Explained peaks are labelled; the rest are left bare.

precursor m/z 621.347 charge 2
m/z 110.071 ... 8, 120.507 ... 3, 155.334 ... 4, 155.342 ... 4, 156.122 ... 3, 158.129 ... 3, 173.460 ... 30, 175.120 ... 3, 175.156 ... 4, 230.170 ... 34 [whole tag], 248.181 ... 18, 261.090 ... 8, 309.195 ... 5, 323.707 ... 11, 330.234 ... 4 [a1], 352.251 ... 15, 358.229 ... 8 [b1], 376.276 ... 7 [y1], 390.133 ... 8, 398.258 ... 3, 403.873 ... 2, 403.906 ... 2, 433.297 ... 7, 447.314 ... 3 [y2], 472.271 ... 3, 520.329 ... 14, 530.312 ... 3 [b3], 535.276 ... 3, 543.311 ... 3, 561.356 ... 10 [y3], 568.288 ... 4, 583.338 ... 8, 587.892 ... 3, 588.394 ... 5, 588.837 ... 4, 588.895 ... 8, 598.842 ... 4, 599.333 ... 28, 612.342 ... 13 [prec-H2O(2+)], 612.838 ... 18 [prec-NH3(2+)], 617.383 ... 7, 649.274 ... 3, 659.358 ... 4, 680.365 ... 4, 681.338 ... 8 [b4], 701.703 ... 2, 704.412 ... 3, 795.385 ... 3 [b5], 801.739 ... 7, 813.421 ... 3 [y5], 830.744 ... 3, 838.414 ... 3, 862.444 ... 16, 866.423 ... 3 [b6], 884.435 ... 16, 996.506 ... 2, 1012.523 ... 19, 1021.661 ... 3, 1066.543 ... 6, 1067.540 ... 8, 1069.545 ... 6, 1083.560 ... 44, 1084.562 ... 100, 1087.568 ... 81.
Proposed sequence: (tmt)-QATENAK(tmt) and a sodium ion in place of a proton (+21.982 Da), position not fixed by the fragments (tentative)

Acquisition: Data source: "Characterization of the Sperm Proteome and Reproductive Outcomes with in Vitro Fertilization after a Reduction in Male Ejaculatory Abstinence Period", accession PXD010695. The analysed material came from Homo sapiens. Recorded for this sample: material: sperm from semen; clinical group: normal. Peptides were generated by digestion with trypsin. Acquisition: HCD on Orbitrap Fusion.